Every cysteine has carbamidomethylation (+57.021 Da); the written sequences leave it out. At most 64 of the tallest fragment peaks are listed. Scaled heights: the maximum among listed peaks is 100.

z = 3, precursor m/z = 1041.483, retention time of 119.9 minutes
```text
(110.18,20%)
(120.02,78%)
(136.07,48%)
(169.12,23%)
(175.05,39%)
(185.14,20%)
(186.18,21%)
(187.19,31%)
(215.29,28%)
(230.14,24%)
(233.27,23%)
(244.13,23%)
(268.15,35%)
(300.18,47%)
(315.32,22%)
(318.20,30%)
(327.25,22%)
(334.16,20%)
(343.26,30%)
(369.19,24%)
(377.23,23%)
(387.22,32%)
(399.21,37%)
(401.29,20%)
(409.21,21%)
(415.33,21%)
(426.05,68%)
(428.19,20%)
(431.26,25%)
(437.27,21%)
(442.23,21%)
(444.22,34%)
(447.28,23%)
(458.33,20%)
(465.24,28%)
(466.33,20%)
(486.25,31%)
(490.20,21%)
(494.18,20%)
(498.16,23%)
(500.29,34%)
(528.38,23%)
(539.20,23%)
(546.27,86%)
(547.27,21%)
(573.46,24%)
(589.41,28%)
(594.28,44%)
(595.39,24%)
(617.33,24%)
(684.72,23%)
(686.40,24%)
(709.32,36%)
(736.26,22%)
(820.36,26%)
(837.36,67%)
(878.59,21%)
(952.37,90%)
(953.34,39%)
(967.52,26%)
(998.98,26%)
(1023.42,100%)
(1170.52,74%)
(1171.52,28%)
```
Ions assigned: 175.05 = y1, 318.20 = y2, 465.24 = y3, 233.27 = y3^2, 594.28 = y4, 709.32 = y5, 837.36 = y6, 952.37 = y7, 1023.42 = y8, 1170.52 = y9, 967.52 = y16^2, 230.14 = b3, 343.26 = b4, 444.22 = b5, 300.18 = y2-18, 447.28 = y3-18, 820.36 = y6-17, 539.20 = b6-18, 120.02 = F immonium, 136.07 = Y immonium, 953.34 = y7 M+1
Best match: GGDITLFSPSDVPGLYDAFFADQDEFE[+14.0157]R
P(correct): 40%
Next best: something else 60%

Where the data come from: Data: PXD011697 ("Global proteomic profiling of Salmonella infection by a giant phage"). The specimen is from Salmonella phage SPN3US. The sample: material: cells; medium: M9CA medium with glucose. For digestion, trypsin was used. Data were collected on Orbitrap Fusion Lumos. Low-resolution MS/MS; allow 0.5 m/z on fragment masses.